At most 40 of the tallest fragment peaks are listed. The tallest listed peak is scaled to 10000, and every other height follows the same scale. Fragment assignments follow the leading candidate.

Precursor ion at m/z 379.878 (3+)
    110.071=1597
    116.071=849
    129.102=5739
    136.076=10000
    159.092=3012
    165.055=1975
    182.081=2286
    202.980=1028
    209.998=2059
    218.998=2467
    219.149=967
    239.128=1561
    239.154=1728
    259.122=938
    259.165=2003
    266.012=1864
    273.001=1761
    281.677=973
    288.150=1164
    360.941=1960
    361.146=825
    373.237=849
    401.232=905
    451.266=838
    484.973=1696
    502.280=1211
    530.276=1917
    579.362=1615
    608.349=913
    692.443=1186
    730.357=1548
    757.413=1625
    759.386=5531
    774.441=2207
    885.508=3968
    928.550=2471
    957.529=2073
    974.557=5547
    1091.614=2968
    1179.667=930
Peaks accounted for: 182.081 [y1], 608.349 [y5], 288.150 [b2], 401.232 [b3], 530.276 [b4], 757.413 [b6], 885.508 [b7], 373.237 [a3], 502.280 [a4], 136.076 [imm. Y]
Leading candidate: RMLEARKAY
Estimated confidence: 99%
Explained intensity: 29%
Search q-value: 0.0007
Protein match: Tyrosine-protein kinase receptor Tie-1 (TIE1, P35590)
Position in protein: 1109-1117
Measured neutral mass: 1136.612 Da

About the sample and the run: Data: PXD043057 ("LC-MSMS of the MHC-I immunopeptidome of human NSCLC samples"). The analysed material came from Homo sapiens. Sample conditions: material: lung tumor tissue; clinical group: non-small cell lung carcinoma; extract: MHC class I immunoprecipitation (W6/32), eluted peptides. Prep note: protease digestion skipped. MS/MS acquired on orbitrap.